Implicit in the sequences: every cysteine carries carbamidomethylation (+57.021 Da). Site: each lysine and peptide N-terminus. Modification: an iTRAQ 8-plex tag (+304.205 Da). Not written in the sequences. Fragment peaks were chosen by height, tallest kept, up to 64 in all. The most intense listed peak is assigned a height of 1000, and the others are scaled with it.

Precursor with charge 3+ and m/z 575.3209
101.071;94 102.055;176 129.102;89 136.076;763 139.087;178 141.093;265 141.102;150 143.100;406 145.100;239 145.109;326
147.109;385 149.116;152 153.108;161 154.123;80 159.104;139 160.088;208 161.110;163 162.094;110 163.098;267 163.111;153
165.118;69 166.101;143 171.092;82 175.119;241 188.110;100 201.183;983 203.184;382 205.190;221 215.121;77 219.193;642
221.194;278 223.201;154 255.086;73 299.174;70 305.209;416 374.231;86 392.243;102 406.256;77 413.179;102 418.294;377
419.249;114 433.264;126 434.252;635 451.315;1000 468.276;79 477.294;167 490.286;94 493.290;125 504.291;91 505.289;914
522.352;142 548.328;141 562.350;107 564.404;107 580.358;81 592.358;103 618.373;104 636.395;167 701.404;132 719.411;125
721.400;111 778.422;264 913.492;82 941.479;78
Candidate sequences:
* STVEGYFGQK (very strong, 99%)
PTMs: only the fixed ones
Elemental formula: C64[13C]14H122N18[15N]2O23
Precursor mass error: +0.4 ppm
Protein: Sulfite reductase [ferredoxin] (sir, B0JW71)
Residues: 335-344
Measured neutral mass: 1722.941 Da
Order not fixed by the main ion series: G8-Q9
Fragment annotation: 101.071 is imm(Q) | 102.055 is imm(E) | 136.076 is imm(Y) | 305.209 is whole tag | 392.243 is b1+ | 451.315 is y1+ | 493.290 is b2+ | 562.350 is y2-NH3+ | 592.358 is b3+ | 636.395 is y3+ | 721.400 is b4+ | 778.422 is b5+ | 913.492 is a6+ | 941.479 is b6+

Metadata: Sample species: Microcystis aeruginosa. The study asks how phosphorus limitation changes the proteome of the bloom-forming cyanobacterium Microcystis aeruginosa FACHB-905 and its microcystin production. Cultures were grown for 7 days at 5.4, 0.054 or 0 mg/L phosphorus, and biological replicates were combined in one 8-plex iTRAQ experiment. The runs are the 15 SCX fractions of that single labelled mixture. Cells ground in liquid nitrogen, TCA/acetone precipitation, SDT lysis, FASP trypsin digestion, 8-plex iTRAQ labelling, pooled, SCX fractionation into 15 fractions, C18 nanoLC-MS/MS (60 min) on Q Exactive, positive mode, top-10 HCD. Sample conditions: strain: FACHB-905; material: cells; medium: BG-11 with varied phosphorus; time: 7 days; mixed conditions: phosphorus 5.4 mg/L (2 replicates), 0.054 mg/L (3 replicates), 0 mg/L (3 replicates); fraction: SCX fraction 7. Enzyme: trypsin. Instrument: Q Exactive HF (fragmentation by HCD).